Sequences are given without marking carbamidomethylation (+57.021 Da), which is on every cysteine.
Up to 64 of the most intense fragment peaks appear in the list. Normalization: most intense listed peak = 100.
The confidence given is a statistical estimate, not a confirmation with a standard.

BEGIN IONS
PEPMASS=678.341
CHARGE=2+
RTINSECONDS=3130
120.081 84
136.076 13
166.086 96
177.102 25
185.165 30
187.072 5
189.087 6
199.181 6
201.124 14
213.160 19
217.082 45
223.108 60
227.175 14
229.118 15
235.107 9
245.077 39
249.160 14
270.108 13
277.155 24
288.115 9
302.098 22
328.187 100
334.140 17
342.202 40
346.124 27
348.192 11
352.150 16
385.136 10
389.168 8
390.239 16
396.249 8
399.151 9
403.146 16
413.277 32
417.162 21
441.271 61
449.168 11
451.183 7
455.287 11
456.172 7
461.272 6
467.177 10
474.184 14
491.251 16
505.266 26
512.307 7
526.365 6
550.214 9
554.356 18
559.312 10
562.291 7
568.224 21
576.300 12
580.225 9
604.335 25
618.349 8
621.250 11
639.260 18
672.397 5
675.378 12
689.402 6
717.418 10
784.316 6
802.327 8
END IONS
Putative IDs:
1. IVDILYATDEGF: 99%
Elemental formula: C63H94N12O21
Explained intensity: 81%
Backbone bonds with an ion: 10 of 11
Organism: Homo sapiens
Measured neutral mass: 1354.667 Da
Fragment matches:
y1: 166.09
y2: 223.11
y3: 352.15
y4: 467.18
y5: 568.22
y6: 639.26
y7: 802.33
b2: 213.16
b3: 328.19
b4: 441.27
b5: 554.36
b6: 717.42
y3-H2O: 334.14
y4-H2O: 449.17
y5-H2O: 550.21
y6-H2O: 621.25
y7-H2O: 784.32
a2: 185.17
a4: 413.28
int EG: 187.07
int TD-CO: 189.09
int IL-CO: 199.18
int DI-CO: 201.12
int TD: 217.08
int IL: 227.18
int DI: 229.12
int YA: 235.11
int DE: 245.08
int LY-CO: 249.16
int LY: 277.16
int DEG: 302.10
int DIL: 342.20
int TDE: 346.12
int LYA: 348.19
int ILY: 390.24
int TDEG: 403.15
int ATDE: 417.16
int YATD: 451.18
int DILY: 505.27
imm(F): 120.08
imm(Y): 136.08

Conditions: The material is from Homo sapiens. MS/MS fragmentation: HCD.